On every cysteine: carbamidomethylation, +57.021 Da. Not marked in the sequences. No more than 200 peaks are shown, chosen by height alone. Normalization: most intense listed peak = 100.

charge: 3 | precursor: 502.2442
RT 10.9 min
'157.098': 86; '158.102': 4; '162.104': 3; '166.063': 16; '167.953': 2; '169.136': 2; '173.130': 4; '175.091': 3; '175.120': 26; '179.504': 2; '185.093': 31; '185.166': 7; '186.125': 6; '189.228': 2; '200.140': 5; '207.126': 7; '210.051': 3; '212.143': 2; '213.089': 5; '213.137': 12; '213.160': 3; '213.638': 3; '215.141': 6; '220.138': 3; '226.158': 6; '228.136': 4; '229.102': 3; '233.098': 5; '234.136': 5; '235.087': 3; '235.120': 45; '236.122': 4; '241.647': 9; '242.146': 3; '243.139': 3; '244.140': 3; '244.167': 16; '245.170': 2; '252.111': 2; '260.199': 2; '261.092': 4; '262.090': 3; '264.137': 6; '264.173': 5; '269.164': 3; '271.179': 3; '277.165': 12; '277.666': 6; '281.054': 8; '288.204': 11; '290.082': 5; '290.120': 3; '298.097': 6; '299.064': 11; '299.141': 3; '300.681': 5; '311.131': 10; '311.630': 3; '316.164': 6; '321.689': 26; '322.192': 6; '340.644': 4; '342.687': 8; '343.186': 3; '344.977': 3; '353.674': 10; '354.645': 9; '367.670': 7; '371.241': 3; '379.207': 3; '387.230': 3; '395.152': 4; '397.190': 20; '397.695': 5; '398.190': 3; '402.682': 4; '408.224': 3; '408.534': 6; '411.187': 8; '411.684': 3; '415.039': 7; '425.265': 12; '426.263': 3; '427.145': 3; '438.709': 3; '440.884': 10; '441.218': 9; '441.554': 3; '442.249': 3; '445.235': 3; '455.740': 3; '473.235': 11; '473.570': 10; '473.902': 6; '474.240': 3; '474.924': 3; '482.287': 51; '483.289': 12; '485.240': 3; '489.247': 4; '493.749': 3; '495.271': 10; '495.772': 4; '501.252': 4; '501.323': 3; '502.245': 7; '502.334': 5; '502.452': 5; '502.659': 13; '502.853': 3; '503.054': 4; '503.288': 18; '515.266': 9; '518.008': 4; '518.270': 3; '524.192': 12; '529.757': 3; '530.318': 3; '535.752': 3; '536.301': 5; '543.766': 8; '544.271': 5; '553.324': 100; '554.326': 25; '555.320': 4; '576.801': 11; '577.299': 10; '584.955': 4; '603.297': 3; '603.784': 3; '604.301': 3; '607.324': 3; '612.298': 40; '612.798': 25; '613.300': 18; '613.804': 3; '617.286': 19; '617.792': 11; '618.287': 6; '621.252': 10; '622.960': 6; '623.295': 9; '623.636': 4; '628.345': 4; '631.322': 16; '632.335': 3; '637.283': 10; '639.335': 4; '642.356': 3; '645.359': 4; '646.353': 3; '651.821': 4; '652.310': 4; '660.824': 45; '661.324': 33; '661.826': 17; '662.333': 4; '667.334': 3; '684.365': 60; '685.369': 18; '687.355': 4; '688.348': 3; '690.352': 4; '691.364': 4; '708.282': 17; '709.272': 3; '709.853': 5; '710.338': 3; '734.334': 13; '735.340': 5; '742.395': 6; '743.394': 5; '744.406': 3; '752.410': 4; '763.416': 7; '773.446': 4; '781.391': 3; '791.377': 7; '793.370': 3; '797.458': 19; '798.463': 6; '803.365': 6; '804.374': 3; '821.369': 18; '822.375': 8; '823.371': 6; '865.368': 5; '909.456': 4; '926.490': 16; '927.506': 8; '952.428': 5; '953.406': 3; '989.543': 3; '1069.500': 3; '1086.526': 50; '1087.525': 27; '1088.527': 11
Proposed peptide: SPPHCELMAGHLR (0.99)
PTMs: only the fixed ones | Error: +2.2 ppm | Bond coverage: 12 of 12 | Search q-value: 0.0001 | Taxon: Homo sapiens | Measured neutral mass: 1503.711 Da | Order taken from the database: none
Peak annotations: y5+ (553.324), a2+ (157.098), y6+ (684.365), y4+ (482.287), y9+ (1086.526), y11++ (660.824), int(PH) (235.120), y10++ (612.298), y11++ isotope (661.324), b2+ (185.093), y9+ isotope (1087.525), y1+ (175.120), y10++ isotope (612.798), y5+ isotope (554.326), y7+ (797.458), b7+ (821.369), y6+ isotope (685.369), y10++ 2nd isotope (613.300), b6+ (708.282), y11++ 2nd isotope (661.826), y8+ (926.490), int(PPHCEL) (734.334), y3+ (425.265), y4+ isotope (483.289), int(PHCE) (524.192), y3++ (213.137), y5++ (277.165), y12+++ (473.235), y2+ (288.204), y9+ 2nd isotope (1088.527), int(PPHCE) (621.252), y11+++ (440.884), y12+++ isotope (473.570), int(PHCEL) (637.283), b6++ (354.645), y11+++ isotope (441.218), y4++ (241.647), b7+ isotope (822.375), y9++ (543.766), b7++ (411.187), y6++ (342.687), int(PH-CO) (207.126), p+++ (502.245), b3-H2O+ (264.137), y7+ isotope (798.463), y5++ isotope (277.666), b7+ 2nd isotope (823.371), int(HC) (298.097), y12+++ 2nd isotope (473.902), y10+++ (408.534), int(PPHCEL) isotope (735.340), y5-NH3+ (536.301), int(CE) (290.082), y9++ isotope (544.271), y11-H2O++ (651.821), int(PHC) (395.152), y11++ 3rd isotope (662.333), y11-NH3++ (652.310), a2+ isotope (158.102), int(PH) isotope (236.122), y6-NH3+ (667.334), y11+++ 2nd isotope (441.554), a7+ (793.370), y9-NH3+ (1069.500), y10-H2O++ (603.297), b7++ isotope (411.684), y10-NH3++ (603.784), b5++ (290.120), y12+++ 3rd isotope (474.240), y6++ isotope (343.186), int(CE-CO) (262.090), y2-NH3+ (271.179), y10++ 3rd isotope (613.804), y4++ isotope (242.146), y3++ isotope (213.638), int(HCE) (427.145)

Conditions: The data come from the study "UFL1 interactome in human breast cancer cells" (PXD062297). The sample was sourced from Homo sapiens. Conditions of this sample: strain: MDA-MB-231; material: cells; genotype: stable expression of Flag-UFL1; treatment: MG132; anti-Flag pull-down of Flag-UFL1; time: 6 h MG132; extract: anti-Flag immunoprecipitate, in-gel tryptic digest. Digestion was done with trypsin. Instrument: Q Exactive; fragmentation: HCD.